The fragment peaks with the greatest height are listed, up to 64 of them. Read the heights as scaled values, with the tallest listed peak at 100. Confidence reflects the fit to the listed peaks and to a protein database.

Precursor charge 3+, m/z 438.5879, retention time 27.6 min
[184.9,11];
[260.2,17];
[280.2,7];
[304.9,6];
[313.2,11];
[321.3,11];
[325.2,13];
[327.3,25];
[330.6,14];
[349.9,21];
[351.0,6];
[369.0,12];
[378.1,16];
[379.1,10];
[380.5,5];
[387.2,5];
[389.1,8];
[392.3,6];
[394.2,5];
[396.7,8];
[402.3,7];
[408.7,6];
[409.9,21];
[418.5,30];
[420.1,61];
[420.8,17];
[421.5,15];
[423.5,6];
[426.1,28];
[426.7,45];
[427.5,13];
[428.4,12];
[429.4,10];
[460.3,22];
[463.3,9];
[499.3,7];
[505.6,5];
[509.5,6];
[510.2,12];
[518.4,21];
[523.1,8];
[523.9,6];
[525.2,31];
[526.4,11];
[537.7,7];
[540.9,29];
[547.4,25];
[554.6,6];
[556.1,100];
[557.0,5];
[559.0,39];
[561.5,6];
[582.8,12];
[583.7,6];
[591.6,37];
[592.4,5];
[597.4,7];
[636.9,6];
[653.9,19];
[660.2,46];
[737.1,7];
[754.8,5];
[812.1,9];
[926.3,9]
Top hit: IANANGLTVAELK
Assignment confidence: 99%
Calculated monoisotopic mass: 1312.7351 Da
Error: +5.2 ppm
Explained intensity: 42%
Protein match: Peptidoglycan hydrolase (C8U37_109147, A0A2T5IKN3)
Organism: Trichococcus patagoniensis
Neutral mass: 1312.742 Da
Order not fixed by the main ion series: I1-A2, N3-G6, L12-K13
Fragment annotation:
y11-H2O 2+	556.1
y6	660.2
y5	559.0
b9-H2O 2+	418.5
b6	540.9
b7 2+	327.3
y4	460.3
b7	653.9
y2	260.2
b8 2+ or y7-H2O 2+	378.1
y6 2+	330.6
b9 2+	427.5
b8-H2O 2+	369.0
b2	184.9
b10 2+	463.3
b6-H2O	523.1
y3	389.1
y5 2+	280.2
y7 2+	387.2

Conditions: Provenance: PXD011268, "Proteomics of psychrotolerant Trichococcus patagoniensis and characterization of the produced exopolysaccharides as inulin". Biological source: Trichococcus patagoniensis. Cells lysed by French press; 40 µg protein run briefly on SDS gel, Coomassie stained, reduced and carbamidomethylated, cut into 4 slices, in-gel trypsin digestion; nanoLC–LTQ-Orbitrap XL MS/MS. Sample conditions: strain: DSM 18806T; material: cells; treatment: growth at 0 °C; extract: French press lysate, in-gel tryptic digest; fraction: gel slice a. Digestion of the proteins employed trypsin. Fragmentation was done with CID. Fragment masses are of low resolution, good to about 0.5 m/z.